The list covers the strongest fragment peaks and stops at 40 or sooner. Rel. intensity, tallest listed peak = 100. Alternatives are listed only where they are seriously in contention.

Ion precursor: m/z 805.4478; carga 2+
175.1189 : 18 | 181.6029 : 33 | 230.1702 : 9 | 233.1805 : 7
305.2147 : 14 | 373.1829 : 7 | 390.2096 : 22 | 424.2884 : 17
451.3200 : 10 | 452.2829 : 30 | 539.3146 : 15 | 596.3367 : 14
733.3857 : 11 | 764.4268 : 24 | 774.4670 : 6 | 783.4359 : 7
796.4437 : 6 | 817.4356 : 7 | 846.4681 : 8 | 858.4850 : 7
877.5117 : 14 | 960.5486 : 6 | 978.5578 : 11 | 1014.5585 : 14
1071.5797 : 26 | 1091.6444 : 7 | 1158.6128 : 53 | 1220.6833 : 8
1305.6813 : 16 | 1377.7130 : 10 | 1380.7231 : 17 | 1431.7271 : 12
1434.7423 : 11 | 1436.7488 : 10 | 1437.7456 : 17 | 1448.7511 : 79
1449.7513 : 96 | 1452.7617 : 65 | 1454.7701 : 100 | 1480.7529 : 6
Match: (tmtpro)-FSGPAITLENTR - 99%
Calculated monoisotopic mass: 1608.8796 Da
Explained intensity: 38%
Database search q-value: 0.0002
Precursor neutral mass: 1608.881 Da
Termini: one end was not made by the enzyme
Stretches of unproven order: P4-A5, N10-T11
Marked peaks: 1158.6128 -> y11 | 452.2829 -> b1 | 1071.5797 -> y10 | 764.4268 -> b5 | 390.2096 -> y3 | 175.1189 -> y1 | 424.2884 -> a1 | 539.3146 -> b2 | 877.5117 -> b6 | 305.2147 -> tag ion | 1014.5585 -> y9 | 596.3367 -> b3 | 978.5578 -> b7 | 733.3857 -> y6 | 1220.6833 -> b9 | 846.4681 -> y7 | 373.1829 -> y3-17 | 1091.6444 -> b8 | 960.5486 -> b7-18 | 796.4437 -> precursor-18^2

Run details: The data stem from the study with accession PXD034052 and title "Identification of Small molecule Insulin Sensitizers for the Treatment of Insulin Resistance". Taxon: Mus musculus. Sample conditions: multiplex: pooled TMTpro-16plex channels of mixed experimental conditions. Digestion enzyme: trypsin. Mass spectrometer: Orbitrap Eclipse. Fragmentation method: HCD.